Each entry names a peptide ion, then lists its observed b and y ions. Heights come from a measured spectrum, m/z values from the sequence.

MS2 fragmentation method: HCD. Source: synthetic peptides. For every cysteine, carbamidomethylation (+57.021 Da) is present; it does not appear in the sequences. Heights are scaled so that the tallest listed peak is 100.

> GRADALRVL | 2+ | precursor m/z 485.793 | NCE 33
132.102 15 y1
214.130 18 b2
231.170 15 y2
285.167 4 b3
292.661 3 b6^2+
370.712 100 b7^2+
387.271 11 y3
400.194 72 b4
420.246 15 b8^2+
457.283 5 y8^2+
471.231 40 b5
500.355 15 y4
571.393 96 y5
584.315 32 b6
686.420 43 y6
757.457 90 y7

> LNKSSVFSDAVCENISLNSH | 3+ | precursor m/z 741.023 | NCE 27
156.077 13 y1
228.134 5 b2
243.109 14 y2
357.152 21 y3
470.236 24 y4
489.748 19 b9^2+
525.267 33 b10^2+
537.238 27 y9^2+
557.268 100 y5
574.801 6 b11^2+
586.772 6 y10^2+
629.362 20 b6
670.352 32 y6
719.338 4 b13^2+
784.395 42 y7
832.901 5 b15^2+
913.437 42 y8
978.489 15 b9
1049.526 37 b10
1073.468 78 y9
1148.595 31 b11
1172.536 14 y10

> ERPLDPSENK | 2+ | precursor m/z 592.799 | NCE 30
147.113 7 y1
261.156 19 y2
286.151 11 b2
390.198 2 y3
398.203 1 b7^2+
450.227 3 y8^2+
477.230 2 y4
496.288 3 b4
528.278 9 y9^2+
574.283 72 y5
611.315 100 b5
689.310 2 y6
708.367 1 b6
795.400 6 b7
899.447 9 y8
924.442 23 b8
1038.485 7 b9

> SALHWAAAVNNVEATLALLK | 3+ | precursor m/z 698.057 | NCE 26
147.113 5 y1
159.076 1 b2
260.197 6 y2
369.190 2 b7^2+
373.281 5 y3
404.709 7 b8^2+
409.219 4 b4
444.318 8 y4
454.243 8 b9^2+
479.303 2 y9^2+
511.264 10 b10^2+
536.324 1 y10^2+
557.402 6 y5
568.286 40 b11^2+
593.346 1 y11^2+
595.299 10 b5
617.820 20 b12^2+
658.450 14 y6
666.336 8 b6
682.341 2 b13^2+
729.487 37 y7
737.373 15 b7
768.384 1 b15^2+
808.410 43 b8
858.529 100 y8
907.478 29 b9
957.598 17 y9
1021.521 14 b10
1071.641 9 y10
1135.564 13 b11
1185.684 5 y11
1234.633 1 b12

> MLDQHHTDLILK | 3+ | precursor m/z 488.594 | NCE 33
147.113 100 y1
245.132 23 b2
260.197 91 y2
351.723 1 y6^2+
360.159 6 b3
373.281 13 y3
381.671 1 b6^2+
420.253 17 y7^2+
432.195 2 b7^2+
486.365 23 y4
488.782 49 y8^2+
489.709 46 b8^2+
546.251 27 b9^2+
552.812 13 y9^2+
601.392 5 y5
602.793 3 b10^2+
610.325 91 y10^2+
625.276 2 b5
666.867 90 y11^2+
702.440 28 y6
762.335 1 b6
839.499 41 y7
863.383 1 b7
976.557 11 y8
978.410 4 b8
1091.494 7 b9
1104.616 1 y9
1204.578 2 b10

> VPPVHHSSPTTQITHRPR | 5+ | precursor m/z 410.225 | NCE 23
175.119 4 y1
197.128 33 b2
223.127 1 b6^3+
260.493 1 y6^3+
272.172 6 y2
283.169 6 y4^2+
303.179 2 y7^3+
333.693 32 y5^2+
334.187 17 b6^2+
336.861 9 y8^3+
347.182 1 b10^3+
390.235 91 y6^2+
402.895 22 y10^3+
421.219 21 b8^2+
454.265 100 y7^2+
461.246 2 b13^3+
469.746 3 b9^2+
494.928 2 b14^3+
504.789 93 y8^2+
506.603 6 y13^3+
520.270 13 b10^2+
540.615 4 b15^3+
552.289 13 y14^3+
555.312 17 y9^2+
565.332 3 y4
570.793 3 b11^2+
603.839 42 y10^2+
617.663 13 y16^3+
634.823 3 b12^2+
647.355 13 y11^2+
666.379 3 y5
667.367 2 b6
690.871 13 y12^2+
691.365 11 b13^2+
759.400 5 y13^2+

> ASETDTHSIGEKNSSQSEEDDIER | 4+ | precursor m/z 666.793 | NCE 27
159.076 41 b2
175.119 7 y1
266.640 1 y4^2+
288.119 4 b3
304.162 10 y2
324.153 2 y5^2+
371.654 1 b7^2+
388.675 2 y6^2+
389.167 3 b4
415.170 1 b8^2+
417.246 12 y3
453.196 2 y7^2+
471.712 1 b9^2+
496.712 4 y8^2+
504.194 2 b5
532.273 15 y4
558.252 2 b16^3+
560.741 2 y9^2+
587.263 2 b17^3+
604.257 1 y10^2+
628.791 1 b12^2+
630.277 2 b18^3+
647.299 32 y5
647.773 1 y11^2+
673.291 1 b19^3+
685.813 2 b13^2+
687.310 4 y18^3+
704.795 1 y12^2+
711.633 1 b20^3+
720.993 14 y19^3+
729.329 1 b14^2+
742.300 2 b7
759.335 13 y20^3+
768.842 3 y13^2+
772.845 4 b15^2+
776.342 43 y6
787.670 15 b22^3+
793.018 56 y21^3+
830.684 49 b23^3+
833.364 3 y14^2+
836.032 100 y22^3+
836.874 8 b16^2+
861.874 17 y15^2+
865.043 66 y23^3+
880.390 5 b17^2+
905.385 14 y7
918.416 7 y16^2+
942.416 3 b9
944.911 6 b18^2+
961.932 10 y17^2+
992.417 23 y8
999.438 1 b10
1009.433 1 b19^2+
1030.462 3 y18^2+
1080.986 1 y19^2+
1120.475 2 y9
1124.460 2 b21^2+
1128.480 2 b11
1138.499 1 y20^2+
1207.507 2 y10
1294.539 1 y11
1408.582 1 y12

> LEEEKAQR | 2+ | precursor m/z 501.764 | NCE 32
175.119 17 y1
243.134 57 b2
303.178 7 y2
374.215 33 y3
380.701 31 y6^2+
445.222 45 y7^2+
631.352 42 y5
760.395 100 y6
889.437 35 y7